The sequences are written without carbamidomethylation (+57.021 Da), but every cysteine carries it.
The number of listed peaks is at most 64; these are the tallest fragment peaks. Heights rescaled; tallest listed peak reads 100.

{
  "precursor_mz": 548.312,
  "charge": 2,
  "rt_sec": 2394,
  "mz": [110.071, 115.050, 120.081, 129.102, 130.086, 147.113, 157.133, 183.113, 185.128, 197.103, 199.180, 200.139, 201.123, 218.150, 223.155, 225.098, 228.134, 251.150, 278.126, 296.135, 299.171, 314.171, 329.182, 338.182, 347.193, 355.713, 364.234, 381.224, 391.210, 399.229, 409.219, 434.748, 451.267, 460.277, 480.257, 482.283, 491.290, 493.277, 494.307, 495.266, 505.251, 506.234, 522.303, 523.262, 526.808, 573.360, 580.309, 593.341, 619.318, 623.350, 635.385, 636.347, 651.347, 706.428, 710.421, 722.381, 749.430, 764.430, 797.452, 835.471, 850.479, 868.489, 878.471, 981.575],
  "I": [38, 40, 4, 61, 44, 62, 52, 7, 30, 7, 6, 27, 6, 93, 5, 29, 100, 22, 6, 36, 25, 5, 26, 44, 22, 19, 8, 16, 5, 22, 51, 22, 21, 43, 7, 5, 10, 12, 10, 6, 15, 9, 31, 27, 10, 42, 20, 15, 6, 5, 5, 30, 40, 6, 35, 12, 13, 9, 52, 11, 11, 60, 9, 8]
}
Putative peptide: [Carbamyl]-ALASHLIEAK - secure, 99%
Modified residues: carbamylation on the N-terminus
Matched intensity: 85%
Backbone bonds with an ion: 9 of 9
Source protein: EH domain-containing protein 2 (EHD2, Q9NZN4)
Neutral mass: 1094.609 Da
Order not shown by the fragments: none
Fragment matches: imm. H at 110.071, b1 at 115.050, y1-H2O at 129.102, y1-NH3 at 130.086, y1 at 147.113, int(LA-CO) at 157.133, int(LA) at 185.128, int(SH-CO) at 197.103, a2 at 200.139, y2-NH3 at 201.123, y2 at 218.150, int(HL-CO) at 223.155, int(SH) at 225.098, b2 at 228.134, int(HL) at 251.150, int(ASH-H2O) at 278.126, int(ASH) at 296.135, b3 at 299.171, int(IEA) at 314.171, y3-H2O at 329.182, int(SHL) at 338.182, y3 at 347.193, y6 2+ at 355.713, int(HLI) at 364.234, y7 2+ at 399.229, int(LASH) at 409.219, y8 2+ at 434.748, int(SHLI) at 451.267, y4 at 460.277, y9-H2O 2+ at 482.283, y9 2+ at 491.290, int(HLIE) at 493.277, a5 at 495.266, b5-H2O at 505.251, b5 at 523.262, y5 at 573.360, b6 at 636.347, y6 at 710.421, b7 at 749.430, y7 at 797.452, y8-H2O at 850.479, y8 at 868.489, b8 at 878.471, y9 at 981.575

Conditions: The origin of the sample is Homo sapiens. Precursors were fragmented using HCD.